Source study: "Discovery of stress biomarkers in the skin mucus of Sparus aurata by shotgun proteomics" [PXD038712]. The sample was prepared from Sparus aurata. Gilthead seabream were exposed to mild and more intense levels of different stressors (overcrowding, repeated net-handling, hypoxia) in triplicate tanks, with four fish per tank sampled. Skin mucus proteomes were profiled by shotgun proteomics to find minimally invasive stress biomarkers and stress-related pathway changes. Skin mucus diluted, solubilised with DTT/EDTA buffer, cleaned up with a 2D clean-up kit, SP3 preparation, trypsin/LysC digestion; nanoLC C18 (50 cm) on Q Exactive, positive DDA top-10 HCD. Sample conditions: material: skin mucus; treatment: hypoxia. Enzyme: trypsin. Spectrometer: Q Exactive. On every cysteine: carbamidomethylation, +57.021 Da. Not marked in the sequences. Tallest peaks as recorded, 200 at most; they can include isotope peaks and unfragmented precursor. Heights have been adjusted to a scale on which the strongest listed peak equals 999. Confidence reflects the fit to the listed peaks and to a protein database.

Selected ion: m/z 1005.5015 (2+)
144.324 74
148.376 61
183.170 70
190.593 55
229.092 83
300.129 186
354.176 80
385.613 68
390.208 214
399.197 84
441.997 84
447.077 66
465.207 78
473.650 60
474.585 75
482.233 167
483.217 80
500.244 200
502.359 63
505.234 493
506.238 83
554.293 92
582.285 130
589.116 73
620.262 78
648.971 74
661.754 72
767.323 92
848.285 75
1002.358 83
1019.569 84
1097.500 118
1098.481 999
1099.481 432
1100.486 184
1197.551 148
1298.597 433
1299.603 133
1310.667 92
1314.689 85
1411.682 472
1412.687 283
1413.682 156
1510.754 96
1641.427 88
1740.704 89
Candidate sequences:
* TVNNAVITVPAYFN(+0.98)DSQR, 99%
Mods: deamidation on N14
Calculated monoisotopic mass: 2008.9854 Da
Precursor mass error: +1.5 ppm
Explained intensity: 74%
Protein match: Heat shock protein 8 (HSPA8, A0A671U983)
Protein positions: 138-155
Precursor neutral mass: 2008.988 Da
Ion assignments: 390.208 y3 | 505.234 y4 | 620.262 y5 | 767.323 y6 | 1098.481 y9 | 1197.551 y10 | 1298.597 y11 | 1411.682 y12 | 1510.754 y13 | 500.244 b5 | 482.233 b5-H2O | 483.217 b5-NH3 | 582.285 b6-NH3 | 229.092 internal NN | 300.129 internal NNA | 399.197 internal VNNA | 506.238 y4 13C | 1099.481 y9 13C | 1100.486 y9 13C2 | 1299.603 y11 13C | 1412.687 y12 13C | 1413.682 y12 13C2